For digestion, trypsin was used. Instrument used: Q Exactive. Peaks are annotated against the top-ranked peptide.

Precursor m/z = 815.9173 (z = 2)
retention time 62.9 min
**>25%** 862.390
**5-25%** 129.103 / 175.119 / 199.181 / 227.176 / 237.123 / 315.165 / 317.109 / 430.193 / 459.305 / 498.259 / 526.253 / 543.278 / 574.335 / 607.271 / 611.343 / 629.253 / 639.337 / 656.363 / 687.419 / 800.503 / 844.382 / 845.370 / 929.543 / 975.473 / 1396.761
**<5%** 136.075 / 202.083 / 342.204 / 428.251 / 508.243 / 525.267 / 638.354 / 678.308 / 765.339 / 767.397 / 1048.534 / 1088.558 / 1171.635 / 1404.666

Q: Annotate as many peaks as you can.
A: 862.390 = y_9, 975.473 = y_10, 656.363 = b_6, 543.278 = b_5, 430.193 = LDSN internal, 199.181 = a_2, 129.103 = y_1-H2O, 526.253 = b_5-NH3, 607.271 = y_6, 227.176 = b_2, 315.165 = SNL internal, 845.370 = y_9-NH3, 844.382 = y_9-H2O, 639.337 = b_6-NH3, 317.109 = DSN internal, 525.267 = b_5-H2O, 638.354 = b_6-H2O, 1404.666 = y_14, 342.204 = b_3, 678.308 = y_7, 202.083 = SN internal, 765.339 = y_8, 428.251 = SNLI internal, 1088.558 = y_11

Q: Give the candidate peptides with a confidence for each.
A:
1. LLDSNLIPSASNGDSK, firm, 99%

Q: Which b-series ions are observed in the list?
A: b2, b3, b5 and b6.

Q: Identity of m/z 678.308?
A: The ion y_7 gives the peak at m/z 678.308; it corresponds to the last 7 residues (ASNGDSK), charge 1+.

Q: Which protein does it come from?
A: 14-3-3 protein 2 (TFT2, P93208), residues 104 to 119 (not unique: other genes encoding it, 1).

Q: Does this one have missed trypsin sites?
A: There are none.